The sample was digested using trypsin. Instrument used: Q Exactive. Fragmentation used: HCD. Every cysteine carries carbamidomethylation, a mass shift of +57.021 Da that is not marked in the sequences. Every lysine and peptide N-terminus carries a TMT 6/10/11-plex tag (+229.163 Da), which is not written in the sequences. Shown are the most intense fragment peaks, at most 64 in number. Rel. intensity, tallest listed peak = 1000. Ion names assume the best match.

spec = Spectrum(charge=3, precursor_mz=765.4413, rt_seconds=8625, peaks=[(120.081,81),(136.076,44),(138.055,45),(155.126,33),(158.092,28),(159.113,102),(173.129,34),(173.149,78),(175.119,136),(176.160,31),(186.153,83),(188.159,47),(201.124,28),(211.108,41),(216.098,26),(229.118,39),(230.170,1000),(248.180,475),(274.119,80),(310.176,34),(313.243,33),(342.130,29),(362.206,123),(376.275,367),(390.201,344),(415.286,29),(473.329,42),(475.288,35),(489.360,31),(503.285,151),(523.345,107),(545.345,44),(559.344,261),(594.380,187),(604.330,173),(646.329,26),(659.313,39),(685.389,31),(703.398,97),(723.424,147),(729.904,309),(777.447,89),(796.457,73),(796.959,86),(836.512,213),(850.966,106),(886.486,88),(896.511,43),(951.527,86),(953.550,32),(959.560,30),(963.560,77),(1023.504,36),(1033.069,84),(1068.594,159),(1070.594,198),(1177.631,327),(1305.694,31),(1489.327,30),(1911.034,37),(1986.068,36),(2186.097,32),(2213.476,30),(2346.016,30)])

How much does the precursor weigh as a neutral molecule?
The neutral mass is 2293.302 Da, from (m/z − 1.00728) × 3.

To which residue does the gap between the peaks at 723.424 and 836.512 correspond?
Subtraction gives 113.088, which matches the residue mass of leucine or isoleucine (L/I) (113.084).

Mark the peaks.
y1	376.275
y2	523.345
y3	594.380
y4	723.424
y5	836.512
y6	951.527
y8	1177.631
y10++	796.457
y12++	896.511
b1	390.201
b2	503.285
b3	604.330
b4	703.398
b6++	559.344
b9++	729.904
b11++	850.966
b12++	886.486
b4-H2O	685.389
b10-H2O++	777.447
a1	362.206
a2	475.288
TV-CO internal	173.129
TV internal	201.124
DI internal	229.118
PED internal	342.130
GK internal	415.286
F immonium	120.081
tag ion	230.170
y10++ isotope	796.959

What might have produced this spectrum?
CITVGKPEDIEAFK
Confidence: near certain, 99%

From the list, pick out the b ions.
b1, b2, b3, b4, b6, b9, b11 and b12.